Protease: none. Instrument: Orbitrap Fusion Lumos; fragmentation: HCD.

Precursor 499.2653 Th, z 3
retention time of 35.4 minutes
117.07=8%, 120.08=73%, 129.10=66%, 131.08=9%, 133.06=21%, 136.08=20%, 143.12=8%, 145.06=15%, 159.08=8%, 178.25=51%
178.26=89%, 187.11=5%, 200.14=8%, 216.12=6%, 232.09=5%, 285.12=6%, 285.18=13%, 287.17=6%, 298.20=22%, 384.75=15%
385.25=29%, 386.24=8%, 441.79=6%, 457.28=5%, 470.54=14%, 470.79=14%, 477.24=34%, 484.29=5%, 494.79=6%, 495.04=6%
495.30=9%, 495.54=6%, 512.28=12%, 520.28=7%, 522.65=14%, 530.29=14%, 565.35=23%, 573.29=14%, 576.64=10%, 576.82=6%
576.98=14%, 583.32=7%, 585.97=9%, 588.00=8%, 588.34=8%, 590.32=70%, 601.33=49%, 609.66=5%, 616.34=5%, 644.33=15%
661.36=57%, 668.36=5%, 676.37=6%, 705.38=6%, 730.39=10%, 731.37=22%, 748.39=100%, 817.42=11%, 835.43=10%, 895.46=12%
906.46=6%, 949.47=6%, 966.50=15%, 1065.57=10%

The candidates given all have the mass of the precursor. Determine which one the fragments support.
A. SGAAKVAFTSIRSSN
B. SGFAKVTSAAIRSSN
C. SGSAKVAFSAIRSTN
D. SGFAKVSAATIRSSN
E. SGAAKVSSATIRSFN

C fits best. The counts of b and y ions that match are 3 for A, 5 for B, 15 for C, 6 for D and 5 for E.

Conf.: 99%
Labelled peaks: 748.39 = b8 | 120.08 = Imm-F | 590.32 = y5 | 661.36 = y6 | 601.33 = b7 | 477.24 = y4 | 731.37 = b8-17 | 133.06 = y1 | 966.50 = y9 | 644.33 = y6-17 | 145.06 = b2 | 530.29 = b6 | 573.29 = y5-17 | 512.28 = b6-18 | 895.46 = y8 | 817.42 = b9-18 | 835.43 = b9 | 1065.57 = y10 | 730.39 = b8-18 | 131.08 = int SA-28 | 386.24 = int SAKV | 200.14 = int AK | 117.07 = a2 | 159.08 = int SA | 583.32 = b7-18 | 285.12 = b4-18 | 676.37 = y13(2+) | 906.46 = b10 | 949.47 = y9-17 | 287.17 = int SAK | 232.09 = b3